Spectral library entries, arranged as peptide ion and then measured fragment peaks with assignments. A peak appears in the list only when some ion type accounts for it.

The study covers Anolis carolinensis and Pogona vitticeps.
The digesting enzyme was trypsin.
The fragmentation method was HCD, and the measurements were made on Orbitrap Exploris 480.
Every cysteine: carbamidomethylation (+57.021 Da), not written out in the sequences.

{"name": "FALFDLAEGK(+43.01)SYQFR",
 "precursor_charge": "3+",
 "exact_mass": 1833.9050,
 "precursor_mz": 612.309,
 "mz_array": [120.081,136.076,175.119,191.118,201.088,219.114,229.122,263.104,307.160,322.188,332.199,376.189,447.225,450.247,594.298,700.342,707.380,778.408,854.419,871.440,911.438,928.469,1040.482,1057.515,1128.542],
 "intensity_array": [100.0,28.8,19.3,40.2,7.6,36.1,9.7,10.5,6.5,14.4,18.4,29.9,9.9,25.2,12.1,95.2,9.1,8.5,7.3,7.2,26.6,24.7,12.0,17.9,13.1],
 "label": ["F immonium","Y immonium","y1","a2","internal AE","b2","internal DL","internal FD","y4(2+)","y2","b3","internal LFD","internal ALFD","y3","b5","y5","b6","b7","y6-NH3","y6","y7-NH3","y7","y8-NH3","y8","y9"]}
Match probability: 0.90